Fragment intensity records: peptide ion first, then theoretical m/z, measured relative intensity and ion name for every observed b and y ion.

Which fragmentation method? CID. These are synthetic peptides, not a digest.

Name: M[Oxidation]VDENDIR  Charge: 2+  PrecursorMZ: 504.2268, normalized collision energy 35
761.3424:100 "y6"
288.2030:86 "y2"
720.2505:60 "b6"
247.1111:20 "b2"
646.3155:16 "y5"
517.2729:10 "y4"
362.1380:9 "b3"
175.1190:8 "y1"
491.1806:8 "b4"
403.2299:6 "y3"
833.3345:5 "b7"
860.4108:5 "y7"
605.2236:2 "b5"

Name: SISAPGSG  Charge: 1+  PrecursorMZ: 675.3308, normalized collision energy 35
317.1456:100 "y4"
600.2988:18 "b7"
475.2147:10 "y6"
388.1827:9 "y5"
513.2667:3 "b6"
456.2453:1 "b5"

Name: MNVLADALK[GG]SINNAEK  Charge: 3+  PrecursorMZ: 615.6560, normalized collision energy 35
800.4387:100 "y14 2+"
750.9045:35 "y13 2+"
694.3624:21 "y12 2+"
857.4601:21 "y15 2+"
644.3073:20 "b6"
775.3945:15 "y7"
246.0907:14 "b2"
575.2784:13 "y5"
345.1591:12 "b3"
509.2698:12 "y8 2+"
658.8439:6 "y11 2+"
579.3028:4 "b10 2+"
601.3304:4 "y10 2+"
635.8448:4 "b11 2+"
688.3624:4 "y6"
458.2432:3 "b4"
529.2803:3 "b5"
565.8118:3 "y9 2+"
715.3444:3 "b7"
828.4284:3 "b8"
461.2354:2 "y4"
849.9276:2 "b15 2+"
1017.5323:2 "y8"
347.1925:1 "y3"

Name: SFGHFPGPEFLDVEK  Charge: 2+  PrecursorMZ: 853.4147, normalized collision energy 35
1130.5729:100 "y10"
576.2565:40 "b5"
1277.6412:14 "y11"
429.1881:10 "b4"
1033.5200:7 "y9"
736.3644:5 "y13 2+"
750.4033:4 "y6"
1331.6055:4 "b12"
707.8537:3 "y12 2+"
827.3835:3 "b8"
976.4986:3 "y8"
1430.6740:3 "b13"
375.2238:2 "y3"
490.2508:2 "y4"
603.3348:2 "y5"
639.3243:2 "y11 2+"
666.3064:2 "b12 2+"
673.3093:2 "b6"
730.3307:2 "b7"
809.8986:2 "y14 2+"
956.4261:2 "b9"
1216.5786:2 "b11"
1559.7166:2 "b14"
715.8406:1 "b13 2+"
780.3619:1 "b14 2+"
1103.4945:1 "b10"

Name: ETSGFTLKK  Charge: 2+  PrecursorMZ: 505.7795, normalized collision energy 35
780.4614:100 "y7"
441.2582:70 "y8 2+"
390.7343:54 "y7 2+"
489.3395:50 "y4"
693.4294:32 "y6"
864.4462:24 "b8"
275.2078:13 "y2"
231.0975:12 "b2"
636.4079:12 "y5"
147.1128:10 "y1"
388.2918:10 "y3"
736.3512:10 "b7"
347.2183:7 "y6 2+"
432.7267:5 "b8 2+"
375.1510:2 "b4"
623.2672:2 "b6"
881.5091:2 "y8"
318.1296:1 "b3"
522.2195:1 "b5"

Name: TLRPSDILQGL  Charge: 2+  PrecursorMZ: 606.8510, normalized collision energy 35
512.7929:100 "b9 2+"
541.3036:49 "b10 2+"
896.5200:33 "b8"
448.7636:23 "b8 2+"
783.4359:22 "b7"
371.2401:15 "b3"
842.4618:15 "y8"
1024.5786:15 "b9"
317.1819:11 "y3"
430.2660:7 "y4"
670.3519:4 "b6"
189.1234:3 "y2"
543.3501:3 "y5"
998.5629:3 "y9"
499.7851:2 "y9 2+"
555.3250:2 "b5"
1081.6000:2 "b10"
392.2216:1 "b7 2+"